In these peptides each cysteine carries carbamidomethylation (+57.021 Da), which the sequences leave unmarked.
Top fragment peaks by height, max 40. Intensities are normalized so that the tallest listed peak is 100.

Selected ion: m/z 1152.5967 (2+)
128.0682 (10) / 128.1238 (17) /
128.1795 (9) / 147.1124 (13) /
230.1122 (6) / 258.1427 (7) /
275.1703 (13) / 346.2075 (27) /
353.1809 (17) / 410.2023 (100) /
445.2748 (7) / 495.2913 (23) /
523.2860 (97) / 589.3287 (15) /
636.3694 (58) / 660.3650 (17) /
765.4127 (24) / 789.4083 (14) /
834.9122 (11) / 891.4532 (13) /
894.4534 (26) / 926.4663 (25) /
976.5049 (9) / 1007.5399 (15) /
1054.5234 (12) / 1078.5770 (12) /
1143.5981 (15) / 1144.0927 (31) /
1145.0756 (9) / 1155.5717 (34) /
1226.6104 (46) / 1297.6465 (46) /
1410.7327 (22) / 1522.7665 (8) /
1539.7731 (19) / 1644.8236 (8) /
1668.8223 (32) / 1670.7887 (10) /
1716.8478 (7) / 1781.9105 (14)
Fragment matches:
ion	m/z
y1	147.1124
internal TQ	230.1122
y2-NH3	258.1427
y2	275.1703
y3	346.2075
b3	353.1809
b4	410.2023
y4	445.2748
a5	495.2913
b5	523.2860
y6	589.3287
b6	636.3694
y7	660.3650
b7	765.4127
y8	789.4083
y16^2+	834.9122
y17^2+	891.4532
b8	894.4534
y9	926.4663
y19^2+	976.5049
b9	1007.5399
y10	1054.5234
b10	1078.5770
y11	1155.5717
y12	1226.6104
y13	1297.6465
y14	1410.7327
y15	1539.7731
b15	1644.8236
y16	1668.8223
y17	1781.9105
Best match: (-17.03)-QIQGLIEELAATQHEAGSVAQK
Confidence: firm, 99%
Chemical formula: C99H162N28O35
Theoretical neutral mass: 2303.1757 Da
Share of listed intensity explained: 87%
Backbone bonds with an ion: 18 of 21
Order not fixed by the main ion series: Q1-Q3, G17-S18

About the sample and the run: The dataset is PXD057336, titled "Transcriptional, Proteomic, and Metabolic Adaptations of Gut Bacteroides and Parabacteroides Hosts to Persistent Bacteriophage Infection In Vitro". The peptides result from digestion with trypsin. Fragmentation was carried out by HCD, with Orbitrap Exploris 480 as the instrument.